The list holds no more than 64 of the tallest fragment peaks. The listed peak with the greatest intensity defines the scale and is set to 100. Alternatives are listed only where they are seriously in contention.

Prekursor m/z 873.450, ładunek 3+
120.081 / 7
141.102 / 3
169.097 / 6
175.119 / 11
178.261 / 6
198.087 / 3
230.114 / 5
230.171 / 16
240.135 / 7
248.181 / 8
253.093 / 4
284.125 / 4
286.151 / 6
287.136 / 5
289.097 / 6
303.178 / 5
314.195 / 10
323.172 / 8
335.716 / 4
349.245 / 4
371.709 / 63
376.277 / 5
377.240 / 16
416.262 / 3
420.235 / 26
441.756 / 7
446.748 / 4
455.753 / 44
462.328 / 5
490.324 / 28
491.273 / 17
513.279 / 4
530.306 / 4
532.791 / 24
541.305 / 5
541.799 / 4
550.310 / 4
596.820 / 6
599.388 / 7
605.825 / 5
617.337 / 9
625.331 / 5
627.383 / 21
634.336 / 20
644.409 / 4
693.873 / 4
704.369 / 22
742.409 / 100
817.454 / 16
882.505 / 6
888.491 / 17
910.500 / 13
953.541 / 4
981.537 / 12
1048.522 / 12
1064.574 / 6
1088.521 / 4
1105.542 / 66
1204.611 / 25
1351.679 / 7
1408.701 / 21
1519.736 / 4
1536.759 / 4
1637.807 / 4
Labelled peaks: 175.119 = y1 +R, 303.178 = y2 +Q, 416.262 = y3 +I, 530.306 = y4 +N, 617.337 = y5 +S, 704.369 = y6 +S, 817.454 = y7 +L, 888.491 = y8 +A, 1048.522 = y9 +C[Carbamidomethyl], 1105.542 = y10 +G, 1204.611 = y11 +V, 1351.679 = y12 +F, 1408.701 = y13 +G, 1536.759 = y14 +Q, 1637.807 = y15 +T, 377.240 = b1 +[TMT6plex]-F, 490.324 = b2 +L, 627.383 = b3 +H, 314.195 = b3(2+), 742.409 = b4 +D, 371.709 = b4(2+), 420.235 = b5(2+) +P, 910.500 = b6 +A, 455.753 = b6(2+), 981.537 = b7 +A, 491.273 = b7(2+), 541.799 = b8(2+) +T, 605.825 = b9(2+) +Q, 634.336 = b10(2+) +G, 286.151 = y2-NH3, 513.279 = y4-NH3, 1088.521 = y10-NH3, 1519.736 = y14-NH3, 446.748 = b6-H2O(2+), 1064.574 = b8-H2O, 532.791 = b8-H2O(2+), 596.820 = b9-H2O(2+), 625.331 = b10-H2O(2+), 349.245 = a1, 462.328 = a2, 599.388 = a3, 882.505 = a6, 953.541 = a7, 141.102 = int(PA-CO), 169.097 = int(PA), 230.114 = int(TQ), 240.135 = int(PAA), 253.093 = int(HD), 284.125 = int(DPA), 287.136 = int(TQG), 289.097 = int(GC[Carbamidomethyl]A), 120.081 = immonium F, 230.171 = intact tag
Suggested sequence: [TMT6plex]-FLHDPAATQGFVGC[Carbamidomethyl]ALSSNIQR
ID confidence: firm
Other possibilities: none
Chemical formula: C112[13C]4H181N32[15N]O34S
Share of listed intensity explained: 93%
Measured neutral mass: 2617.328 Da

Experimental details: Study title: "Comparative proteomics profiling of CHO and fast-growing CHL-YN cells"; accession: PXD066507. This one is from Cricetulus griseus. Conditions of this sample: tmt channels: CHO-K1-IgG cells, CHL-YN-IgG cells, lung tissue (triplicates); fraction: 12. The sample was digested using trypsin. Mass spectrometer: Orbitrap Fusion Lumos. Fragmentation method: HCD.